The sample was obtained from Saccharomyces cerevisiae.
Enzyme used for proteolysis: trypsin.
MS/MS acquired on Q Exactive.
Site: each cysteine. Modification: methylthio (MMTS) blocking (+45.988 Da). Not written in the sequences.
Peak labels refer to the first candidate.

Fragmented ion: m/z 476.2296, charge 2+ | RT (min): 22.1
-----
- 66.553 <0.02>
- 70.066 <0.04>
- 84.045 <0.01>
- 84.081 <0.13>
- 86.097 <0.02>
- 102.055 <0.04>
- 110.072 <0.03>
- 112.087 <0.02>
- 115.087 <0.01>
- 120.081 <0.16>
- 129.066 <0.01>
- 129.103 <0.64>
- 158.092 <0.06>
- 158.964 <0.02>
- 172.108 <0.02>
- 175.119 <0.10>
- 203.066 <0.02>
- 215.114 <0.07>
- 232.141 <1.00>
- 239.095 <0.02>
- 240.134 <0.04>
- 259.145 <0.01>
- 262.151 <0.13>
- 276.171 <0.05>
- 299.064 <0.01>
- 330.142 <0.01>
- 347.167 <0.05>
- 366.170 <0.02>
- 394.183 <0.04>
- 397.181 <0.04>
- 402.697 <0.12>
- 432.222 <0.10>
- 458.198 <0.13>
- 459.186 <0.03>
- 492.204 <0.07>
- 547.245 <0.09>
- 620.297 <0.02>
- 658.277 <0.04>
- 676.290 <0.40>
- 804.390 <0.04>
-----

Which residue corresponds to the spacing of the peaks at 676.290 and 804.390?
A difference of 128.100 is observed; it matches lysine (K), residue mass 128.095.

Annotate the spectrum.
84.05 imm(E-H2O) | 84.08 imm(K-NH3) | 102.06 imm(E) | 112.09 imm(R-NH3) | 120.08 imm(F) | 158.09 y_1-NH3+ | 175.12 y_1+ | 259.15 b_2-NH3+ | 276.17 b_2+ | 394.18 y_6-NH3++ | 402.70 y_6++ | 432.22 y_3+ | 547.25 y_4+ | 658.28 y_5-H2O+ | 676.29 y_5+ | 804.39 y_6+

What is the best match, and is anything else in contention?
FKEDQER (99%)

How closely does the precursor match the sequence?
m/z (calc) = 476.2302; error = -1.2 ppm.

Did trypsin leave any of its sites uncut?
1 left uncut: after K2.

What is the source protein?
Ribosomal RNA-processing protein 7 (RRP7, P25368), residues 277 to 283.

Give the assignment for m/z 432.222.
The peak at m/z 432.222 is assigned to y_3+, which represents the last 3 residues (QER), charge 1+.